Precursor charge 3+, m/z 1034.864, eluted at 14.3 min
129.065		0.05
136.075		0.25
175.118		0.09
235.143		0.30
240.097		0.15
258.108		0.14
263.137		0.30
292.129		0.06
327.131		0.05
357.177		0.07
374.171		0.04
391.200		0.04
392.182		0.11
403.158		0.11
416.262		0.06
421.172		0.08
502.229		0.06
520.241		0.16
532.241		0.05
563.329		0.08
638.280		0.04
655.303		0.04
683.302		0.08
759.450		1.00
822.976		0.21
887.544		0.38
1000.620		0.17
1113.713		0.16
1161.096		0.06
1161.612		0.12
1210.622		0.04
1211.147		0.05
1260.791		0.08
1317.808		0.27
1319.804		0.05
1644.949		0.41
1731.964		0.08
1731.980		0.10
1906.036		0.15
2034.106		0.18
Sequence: YVEQYVGTEGASSSPTEGFLLKPVFLQR
Estimated confidence: 99%
Calculated monoisotopic mass: 3101.5710 Da
Matched intensity: 93%
Cleavages seen: 18 of 27
Observed mass: 3101.570 Da
Order not fixed by the main ion series: Y1-V2, G7-E9, G10-A11, P15-E17, P23-V24, L26-Q27
Peak identities: 129.065 is GA internal, 136.075 is imm(Y), 175.118 is y1, 235.143 is a2, 240.097 is EQ-H2O internal, 258.108 is EQ internal, 263.137 is b2, 292.129 is QY internal, 357.177 is VEQ internal, 374.171 is b3-H2O, 392.182 is b3, 403.158 is EQY-H2O internal, 416.262 is y3, 421.172 is EQY internal, 502.229 is b4-H2O, 520.241 is b4, 532.241 is PTEGF internal, 563.329 is y4, 655.303 is a5, 683.302 is b5, 759.450 is y6, 822.976 is y14 2+, 887.544 is y7, 1000.620 is y8, 1113.713 is y9, 1161.096 is y22 2+, 1210.622 is y23 2+, 1260.791 is y10, 1317.808 is y11, 1644.949 is y14, 1731.980 is y15, 1906.036 is y17, 2034.106 is y19

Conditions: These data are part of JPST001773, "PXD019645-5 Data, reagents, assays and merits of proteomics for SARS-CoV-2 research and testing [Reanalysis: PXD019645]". The protease here was trypsin. Acquisition was done on Orbitrap Fusion Lumos.